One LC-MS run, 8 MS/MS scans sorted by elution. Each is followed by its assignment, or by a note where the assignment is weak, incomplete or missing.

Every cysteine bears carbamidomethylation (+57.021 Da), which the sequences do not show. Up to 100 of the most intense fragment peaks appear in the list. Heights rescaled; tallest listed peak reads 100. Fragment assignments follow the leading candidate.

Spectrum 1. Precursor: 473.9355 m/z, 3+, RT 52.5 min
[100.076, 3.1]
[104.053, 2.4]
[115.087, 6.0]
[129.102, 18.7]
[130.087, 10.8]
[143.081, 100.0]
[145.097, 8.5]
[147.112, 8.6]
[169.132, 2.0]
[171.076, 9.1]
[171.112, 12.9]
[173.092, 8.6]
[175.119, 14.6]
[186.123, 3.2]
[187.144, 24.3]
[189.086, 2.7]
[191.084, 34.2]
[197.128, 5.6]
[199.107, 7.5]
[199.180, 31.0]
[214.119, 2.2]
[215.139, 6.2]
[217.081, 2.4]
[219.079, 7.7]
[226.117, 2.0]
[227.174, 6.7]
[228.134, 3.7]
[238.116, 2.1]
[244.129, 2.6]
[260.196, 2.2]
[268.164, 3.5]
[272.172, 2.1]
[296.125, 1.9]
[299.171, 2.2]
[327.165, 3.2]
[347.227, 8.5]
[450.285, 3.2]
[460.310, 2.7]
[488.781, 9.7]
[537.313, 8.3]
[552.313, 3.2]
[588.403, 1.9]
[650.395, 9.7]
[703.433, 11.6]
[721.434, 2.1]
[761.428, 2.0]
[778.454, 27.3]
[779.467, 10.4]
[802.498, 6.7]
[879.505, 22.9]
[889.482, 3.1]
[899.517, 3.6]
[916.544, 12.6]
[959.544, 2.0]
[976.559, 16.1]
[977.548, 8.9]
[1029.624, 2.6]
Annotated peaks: 175.12 = y1, 450.29 = y3, 537.31 = y4, 650.40 = y5, 721.43 = y6, 778.45 = y7, 879.51 = y8, 976.56 = y9, 488.78 = y9 2+, 227.17 = b2, 703.43 = y6-H2O, 761.43 = y7-NH3, 199.18 = a2, 327.17 = int. PTGA
Proposed sequence: IITDPTGALSFKR at M+1
Reliability: 90%
Modified residues: none
Monoisotopic mass: 1417.7929 Da
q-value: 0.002
Precursor neutral mass: 1418.785 Da (M+1 peak)
Residues the ladder does not order: T3-D4, F11-K12

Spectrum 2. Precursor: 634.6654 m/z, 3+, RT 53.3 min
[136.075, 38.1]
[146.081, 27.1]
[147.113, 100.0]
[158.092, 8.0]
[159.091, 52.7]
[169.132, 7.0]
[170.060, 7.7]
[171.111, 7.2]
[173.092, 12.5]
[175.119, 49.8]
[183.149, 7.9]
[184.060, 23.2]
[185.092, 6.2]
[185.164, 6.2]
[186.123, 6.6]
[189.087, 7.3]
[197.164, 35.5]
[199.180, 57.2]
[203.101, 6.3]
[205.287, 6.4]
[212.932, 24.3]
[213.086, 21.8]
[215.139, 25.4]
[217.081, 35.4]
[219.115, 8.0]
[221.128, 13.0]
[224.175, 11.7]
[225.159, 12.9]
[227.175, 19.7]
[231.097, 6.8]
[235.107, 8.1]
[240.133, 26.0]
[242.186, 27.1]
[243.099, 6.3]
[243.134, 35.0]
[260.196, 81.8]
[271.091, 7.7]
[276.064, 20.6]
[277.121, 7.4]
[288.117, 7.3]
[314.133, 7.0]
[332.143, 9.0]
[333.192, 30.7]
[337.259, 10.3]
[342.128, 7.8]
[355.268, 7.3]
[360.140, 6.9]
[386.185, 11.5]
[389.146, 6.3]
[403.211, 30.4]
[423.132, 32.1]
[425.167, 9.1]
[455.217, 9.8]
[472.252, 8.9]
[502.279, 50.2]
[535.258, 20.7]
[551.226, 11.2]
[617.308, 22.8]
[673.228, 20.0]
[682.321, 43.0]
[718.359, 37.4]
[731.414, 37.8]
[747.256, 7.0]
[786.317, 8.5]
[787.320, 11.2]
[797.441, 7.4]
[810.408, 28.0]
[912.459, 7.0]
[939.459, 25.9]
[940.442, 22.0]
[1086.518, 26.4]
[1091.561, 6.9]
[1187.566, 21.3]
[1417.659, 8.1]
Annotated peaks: 147.11 = y1, 260.20 = y2, 535.26 = y4, 682.32 = y5, 810.41 = y6, 939.46 = y7, 1086.52 = y8, 1187.57 = y9, 1417.66 = y11, 242.19 = b2, 355.27 = b3, 1091.56 = b9, 224.18 = b2-H2O, 225.16 = b2-NH3, 337.26 = b3-H2O, 169.13 = b3-H2O 2+, 797.44 = b7-H2O, 314.13 = int. TET-H2O, 332.14 = int. TET, 342.13 = int. ETE-H2O, 360.14 = int. ETE, 389.15 = int. CDL, 423.13 = int. FCD, 551.23 = int. KFCD
Proposed sequence: KLIETETFEKFCDLK at M+1
Reliability: 99%
Modified residues: only the fixed ones
Monoisotopic mass: 1899.9652 Da
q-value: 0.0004
Precursor neutral mass: 1900.974 Da (M+1 peak)
Residues the ladder does not order: K1-L2, T5-E6, C12-D13

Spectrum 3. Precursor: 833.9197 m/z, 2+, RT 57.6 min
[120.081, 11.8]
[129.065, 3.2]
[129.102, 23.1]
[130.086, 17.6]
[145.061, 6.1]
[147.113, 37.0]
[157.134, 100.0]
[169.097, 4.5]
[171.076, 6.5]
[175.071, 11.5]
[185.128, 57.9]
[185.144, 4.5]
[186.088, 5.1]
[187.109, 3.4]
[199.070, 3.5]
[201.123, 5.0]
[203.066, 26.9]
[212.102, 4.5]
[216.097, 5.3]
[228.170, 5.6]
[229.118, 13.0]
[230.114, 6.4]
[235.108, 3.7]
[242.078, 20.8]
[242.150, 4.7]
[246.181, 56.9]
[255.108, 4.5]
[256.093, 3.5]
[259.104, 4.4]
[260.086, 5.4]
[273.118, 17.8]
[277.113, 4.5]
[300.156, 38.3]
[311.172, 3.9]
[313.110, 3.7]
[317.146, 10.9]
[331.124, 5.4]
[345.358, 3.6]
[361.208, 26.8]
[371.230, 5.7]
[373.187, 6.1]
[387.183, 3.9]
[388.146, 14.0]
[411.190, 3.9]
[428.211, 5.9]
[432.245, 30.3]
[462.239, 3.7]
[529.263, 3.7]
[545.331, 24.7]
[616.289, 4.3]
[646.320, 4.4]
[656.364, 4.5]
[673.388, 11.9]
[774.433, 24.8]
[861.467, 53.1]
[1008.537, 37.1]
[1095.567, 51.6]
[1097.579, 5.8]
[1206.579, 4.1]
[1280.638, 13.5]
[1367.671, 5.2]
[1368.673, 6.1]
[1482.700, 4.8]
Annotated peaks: 147.11 = y1, 246.18 = y2, 361.21 = y3, 432.25 = y4, 545.33 = y5, 673.39 = y6, 185.13 = b2, 300.16 = b3, 387.18 = b4, 129.10 = y1-H2O, 130.09 = y1-NH3, 228.17 = y2-H2O, 656.36 = y6-NH3, 157.13 = a2, 145.06 = int. SG, 175.07 = int. DS-CO, 186.09 = int. GQ, 201.12 = int. LD-CO, 203.07 = int. DS, 216.10 = int. SQ, 229.12 = int. LD, 242.08 = int. DSG-H2O, 242.15 = int. QL, 255.11 = int. SGQ-H2O, 260.09 = int. DSG, 273.12 = int. SGQ, 388.15 = int. DSGQ, 428.21 = int. QLAD, 120.08 = Imm-F
Proposed sequence: ALDSGQNFASQLADVK at M+3
Reliability: 70%
Lower-ranked matches: ALDSGQN[+0.9840]FASQLADVK at M+2, probability 20%
Deamidation and a 13C precursor both add about 1 Da.
Precursor neutral mass: 1665.825 Da (M+3 peak)

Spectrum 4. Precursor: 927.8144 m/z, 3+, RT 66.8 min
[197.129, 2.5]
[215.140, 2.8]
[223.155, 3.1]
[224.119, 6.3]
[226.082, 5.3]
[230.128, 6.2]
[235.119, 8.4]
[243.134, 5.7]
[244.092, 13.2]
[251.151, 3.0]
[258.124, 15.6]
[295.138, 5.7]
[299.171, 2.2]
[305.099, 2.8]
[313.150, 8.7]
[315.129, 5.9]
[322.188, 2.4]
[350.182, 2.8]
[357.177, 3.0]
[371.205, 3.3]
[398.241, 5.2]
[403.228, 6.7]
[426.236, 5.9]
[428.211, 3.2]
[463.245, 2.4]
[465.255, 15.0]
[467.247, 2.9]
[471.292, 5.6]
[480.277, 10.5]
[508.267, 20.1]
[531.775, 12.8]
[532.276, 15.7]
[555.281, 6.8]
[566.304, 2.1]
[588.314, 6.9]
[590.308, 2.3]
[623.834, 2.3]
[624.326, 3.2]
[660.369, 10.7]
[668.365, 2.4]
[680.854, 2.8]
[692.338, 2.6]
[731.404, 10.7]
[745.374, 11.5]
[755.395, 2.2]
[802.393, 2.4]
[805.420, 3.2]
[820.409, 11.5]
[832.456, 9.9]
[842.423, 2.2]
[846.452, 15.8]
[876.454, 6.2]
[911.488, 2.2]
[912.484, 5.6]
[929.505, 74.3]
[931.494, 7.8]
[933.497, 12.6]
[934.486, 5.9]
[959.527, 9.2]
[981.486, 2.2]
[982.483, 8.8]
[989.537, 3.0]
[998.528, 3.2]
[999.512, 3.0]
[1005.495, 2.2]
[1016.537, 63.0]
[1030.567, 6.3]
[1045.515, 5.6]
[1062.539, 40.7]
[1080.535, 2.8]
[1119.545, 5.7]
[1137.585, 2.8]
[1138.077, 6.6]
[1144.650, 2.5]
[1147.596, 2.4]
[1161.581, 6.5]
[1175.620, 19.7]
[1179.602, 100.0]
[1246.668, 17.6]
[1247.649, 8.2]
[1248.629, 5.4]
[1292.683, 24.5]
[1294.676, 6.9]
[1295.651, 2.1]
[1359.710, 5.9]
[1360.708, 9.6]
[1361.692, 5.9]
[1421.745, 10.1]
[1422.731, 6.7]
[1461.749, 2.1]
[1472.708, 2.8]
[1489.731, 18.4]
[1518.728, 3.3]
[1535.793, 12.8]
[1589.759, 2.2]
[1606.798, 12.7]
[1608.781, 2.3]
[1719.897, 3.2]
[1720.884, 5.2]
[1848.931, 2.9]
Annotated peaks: -
Proposed sequence: no confident match
Precursor neutral mass: 2780.421 Da

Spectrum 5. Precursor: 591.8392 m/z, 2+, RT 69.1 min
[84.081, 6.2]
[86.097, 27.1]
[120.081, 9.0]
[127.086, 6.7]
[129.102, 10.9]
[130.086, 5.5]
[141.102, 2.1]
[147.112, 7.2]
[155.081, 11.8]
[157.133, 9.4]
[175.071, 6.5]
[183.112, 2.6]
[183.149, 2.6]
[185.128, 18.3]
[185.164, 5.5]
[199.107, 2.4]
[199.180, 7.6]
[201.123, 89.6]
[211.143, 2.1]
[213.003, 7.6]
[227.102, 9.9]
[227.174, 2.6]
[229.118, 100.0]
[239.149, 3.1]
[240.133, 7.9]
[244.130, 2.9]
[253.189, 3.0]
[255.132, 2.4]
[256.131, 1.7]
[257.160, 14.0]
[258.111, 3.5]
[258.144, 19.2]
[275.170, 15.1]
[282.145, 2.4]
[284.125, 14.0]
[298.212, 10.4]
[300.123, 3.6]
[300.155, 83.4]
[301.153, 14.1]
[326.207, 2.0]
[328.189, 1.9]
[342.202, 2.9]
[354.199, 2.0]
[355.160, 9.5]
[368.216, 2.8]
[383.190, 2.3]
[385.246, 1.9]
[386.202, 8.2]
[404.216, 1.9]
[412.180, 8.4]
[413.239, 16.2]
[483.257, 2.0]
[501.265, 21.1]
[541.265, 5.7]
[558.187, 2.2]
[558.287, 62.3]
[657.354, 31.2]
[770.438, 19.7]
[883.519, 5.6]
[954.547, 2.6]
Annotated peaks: -
Proposed sequence: unidentified
Precursor neutral mass: 1181.664 Da

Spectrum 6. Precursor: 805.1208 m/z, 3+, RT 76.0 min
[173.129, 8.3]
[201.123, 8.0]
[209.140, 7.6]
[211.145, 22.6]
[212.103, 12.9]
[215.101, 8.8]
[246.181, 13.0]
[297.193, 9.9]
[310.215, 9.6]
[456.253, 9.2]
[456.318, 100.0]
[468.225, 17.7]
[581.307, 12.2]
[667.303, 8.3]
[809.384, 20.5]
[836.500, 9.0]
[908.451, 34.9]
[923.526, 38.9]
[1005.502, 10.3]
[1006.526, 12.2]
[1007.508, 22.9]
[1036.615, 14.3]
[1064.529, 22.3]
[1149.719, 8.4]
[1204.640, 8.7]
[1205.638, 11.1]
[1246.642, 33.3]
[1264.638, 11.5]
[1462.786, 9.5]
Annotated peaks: 246.18 = y2, 456.32 = y4, 836.50 = y8, 923.53 = y9, 1036.62 = y10, 1149.72 = y11, 809.38 = b8, 908.45 = b9, 1007.51 = b10, 1064.53 = b11, 1264.64 = b13, 1246.64 = b13-H2O, 173.13 = int. LS-CO, 201.12 = int. LS, 211.15 = int. PL, 215.10 = int. VD, 310.22 = int. VPL
Proposed sequence: AAVDEAVH[+15.9949]VVGLSILSGSHVPLVK
Reliability: 35%
Precursor neutral mass: 2412.341 Da

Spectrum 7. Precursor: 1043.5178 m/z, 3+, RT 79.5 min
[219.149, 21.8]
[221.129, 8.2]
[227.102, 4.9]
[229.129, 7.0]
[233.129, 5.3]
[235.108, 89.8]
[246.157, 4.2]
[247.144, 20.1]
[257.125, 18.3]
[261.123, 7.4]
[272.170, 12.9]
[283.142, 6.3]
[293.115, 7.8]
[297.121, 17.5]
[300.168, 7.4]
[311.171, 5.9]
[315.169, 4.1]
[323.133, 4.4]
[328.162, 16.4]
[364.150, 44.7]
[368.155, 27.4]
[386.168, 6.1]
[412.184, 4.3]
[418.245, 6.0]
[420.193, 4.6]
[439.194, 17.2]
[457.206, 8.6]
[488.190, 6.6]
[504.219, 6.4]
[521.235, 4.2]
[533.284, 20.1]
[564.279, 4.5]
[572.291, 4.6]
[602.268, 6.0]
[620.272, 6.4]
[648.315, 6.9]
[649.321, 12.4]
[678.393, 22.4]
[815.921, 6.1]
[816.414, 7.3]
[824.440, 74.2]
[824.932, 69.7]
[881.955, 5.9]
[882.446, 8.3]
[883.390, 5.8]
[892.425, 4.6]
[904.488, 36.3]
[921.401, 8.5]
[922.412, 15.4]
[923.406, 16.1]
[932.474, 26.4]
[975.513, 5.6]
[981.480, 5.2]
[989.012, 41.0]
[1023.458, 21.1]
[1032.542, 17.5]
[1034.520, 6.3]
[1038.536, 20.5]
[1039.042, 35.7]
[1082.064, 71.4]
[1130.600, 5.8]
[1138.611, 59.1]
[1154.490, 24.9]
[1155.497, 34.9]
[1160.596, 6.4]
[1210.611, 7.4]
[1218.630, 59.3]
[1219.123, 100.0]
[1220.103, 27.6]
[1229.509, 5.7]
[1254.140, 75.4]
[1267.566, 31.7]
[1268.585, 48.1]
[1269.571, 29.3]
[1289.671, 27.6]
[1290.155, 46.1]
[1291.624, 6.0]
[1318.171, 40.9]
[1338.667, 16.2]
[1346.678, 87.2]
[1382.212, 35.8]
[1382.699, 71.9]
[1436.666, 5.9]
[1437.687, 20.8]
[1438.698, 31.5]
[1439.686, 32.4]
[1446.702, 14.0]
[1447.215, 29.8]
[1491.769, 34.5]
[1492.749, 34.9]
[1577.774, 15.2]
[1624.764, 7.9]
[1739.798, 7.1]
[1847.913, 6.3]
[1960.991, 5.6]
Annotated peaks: 246.16 = y2, 418.25 = y4, 678.39 = y6, 904.49 = y8, 975.51 = y9, 1032.54 = y10, 1160.60 = y11, 1491.77 = y14, 824.44 = y15 2+, 881.96 = y16 2+, 932.47 = y17 2+, 989.01 = y18 2+, 1038.54 = y19 2+, 1082.06 = y20 2+, 1138.61 = y21 2+, 1218.63 = y22 2+, 1254.14 = y23 2+, 1289.67 = y24 2+, 1318.17 = y25 2+, 1346.68 = y26 2+, 1382.21 = y27 2+, 1446.70 = y28 2+, 235.11 = b2, 364.15 = b3, 620.27 = b7, 229.13 = y2-NH3, 300.17 = y3-NH3, 572.29 = y11-NH3 2+, 815.92 = y15-NH3 2+, 1437.69 = y28-H2O 2+, 602.27 = b7-H2O, 227.10 = int. PE, 257.13 = int. QGA, 293.12 = int. YE, 1039.04 = y19 2+ M+1, 1219.12 = y22 2+ M+1, 1447.22 = y28 2+ M+1
Proposed sequence: AYEAGGAACLSVLTDRPSFQGAPEFLTAAR at M+2
Reliability: 99%
Modified residues: only the fixed ones
Monoisotopic mass: 3125.5240 Da
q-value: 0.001
Precursor neutral mass: 3127.532 Da (M+2 peak)
Residues the ladder does not order: A1-Y2, P17-F19, P23-E24, F25-L26, T27-A28, A29-R30

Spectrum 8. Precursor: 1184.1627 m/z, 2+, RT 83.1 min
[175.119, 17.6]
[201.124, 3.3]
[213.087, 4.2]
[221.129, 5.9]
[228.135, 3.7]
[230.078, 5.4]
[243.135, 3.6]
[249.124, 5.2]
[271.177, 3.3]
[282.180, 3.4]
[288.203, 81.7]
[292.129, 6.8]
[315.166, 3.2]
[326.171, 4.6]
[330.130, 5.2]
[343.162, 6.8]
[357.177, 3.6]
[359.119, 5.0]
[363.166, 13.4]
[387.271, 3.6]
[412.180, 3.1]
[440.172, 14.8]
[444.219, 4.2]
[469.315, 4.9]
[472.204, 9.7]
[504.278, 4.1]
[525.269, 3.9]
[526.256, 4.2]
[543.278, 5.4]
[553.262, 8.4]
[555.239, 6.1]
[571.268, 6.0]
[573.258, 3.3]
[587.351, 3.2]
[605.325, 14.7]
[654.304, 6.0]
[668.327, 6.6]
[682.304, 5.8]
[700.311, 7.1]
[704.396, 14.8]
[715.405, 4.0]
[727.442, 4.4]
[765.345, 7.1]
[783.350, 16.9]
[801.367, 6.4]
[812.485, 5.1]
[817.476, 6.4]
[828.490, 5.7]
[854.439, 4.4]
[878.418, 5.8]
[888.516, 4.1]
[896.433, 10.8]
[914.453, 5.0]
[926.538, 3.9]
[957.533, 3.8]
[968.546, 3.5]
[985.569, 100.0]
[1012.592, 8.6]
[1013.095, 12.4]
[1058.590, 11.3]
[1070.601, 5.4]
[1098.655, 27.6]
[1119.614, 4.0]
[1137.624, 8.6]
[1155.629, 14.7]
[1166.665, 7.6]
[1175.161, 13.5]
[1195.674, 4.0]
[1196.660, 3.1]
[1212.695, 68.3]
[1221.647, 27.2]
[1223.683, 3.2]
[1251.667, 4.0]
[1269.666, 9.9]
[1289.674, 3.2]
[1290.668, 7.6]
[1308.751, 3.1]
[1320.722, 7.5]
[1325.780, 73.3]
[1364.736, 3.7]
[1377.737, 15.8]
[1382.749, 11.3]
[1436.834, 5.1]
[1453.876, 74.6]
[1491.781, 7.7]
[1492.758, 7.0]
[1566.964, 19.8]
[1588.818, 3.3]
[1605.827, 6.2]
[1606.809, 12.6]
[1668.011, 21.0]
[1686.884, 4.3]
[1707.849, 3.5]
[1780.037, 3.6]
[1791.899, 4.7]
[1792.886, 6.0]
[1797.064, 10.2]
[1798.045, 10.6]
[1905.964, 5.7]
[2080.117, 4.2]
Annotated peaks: -
Proposed sequence: unassigned
Precursor neutral mass: 2366.311 Da

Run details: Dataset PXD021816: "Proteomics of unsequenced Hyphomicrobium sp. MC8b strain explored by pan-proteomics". Sample: Hyphomicrobium sp. MC8b. The sample: strain: MC8b; material: cells; medium: mineral minimal medium; time: exponential phase; genome: PRJEB40967. Digestion of the proteins employed trypsin. The data come from Q Exactive HF.